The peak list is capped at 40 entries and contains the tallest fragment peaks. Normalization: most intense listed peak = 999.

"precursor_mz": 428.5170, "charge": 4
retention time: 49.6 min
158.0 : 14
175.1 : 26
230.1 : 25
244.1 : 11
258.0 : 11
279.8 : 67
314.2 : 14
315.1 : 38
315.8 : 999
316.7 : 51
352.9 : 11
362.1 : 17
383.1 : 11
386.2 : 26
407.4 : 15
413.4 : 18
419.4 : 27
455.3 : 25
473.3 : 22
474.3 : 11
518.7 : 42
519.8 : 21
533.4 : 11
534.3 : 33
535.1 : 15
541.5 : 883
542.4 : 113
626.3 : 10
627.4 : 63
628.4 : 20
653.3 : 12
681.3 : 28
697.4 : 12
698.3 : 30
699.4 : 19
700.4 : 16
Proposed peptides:
1) [+229.1629]-REDPK[+229.1629]PGPK[+229.1629] (confident)
Modified residues: a TMT 6/10/11-plex tag on the N-terminus, a TMT 6/10/11-plex tag on K5 and a TMT 6/10/11-plex tag on K9 | Chemical formula: C68[13C]12H134N17[15N]3O20 | Calculated mass: 1710.0397 Da | Bonds covered: 4 of 8 | Order not shown by the fragments: E2-D3, P4-K5, P6-G7, P8-K9
Ion assignments: y2 at 473.3, y4 at 627.4, y6²⁺ at 541.5, b1 at 386.2, b3²⁺ at 315.8, y2-H2O at 455.3, y4+i at 628.4

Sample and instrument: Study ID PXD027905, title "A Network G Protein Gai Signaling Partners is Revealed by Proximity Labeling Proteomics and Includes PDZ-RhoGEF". In terms of species, the sample is from Homo sapiens. The proteins were cleaved with trypsin. The fragmentation method was CID, and the measurements were made on Orbitrap Fusion. Fragments were measured at unit resolution, so match them within 0.5 m/z.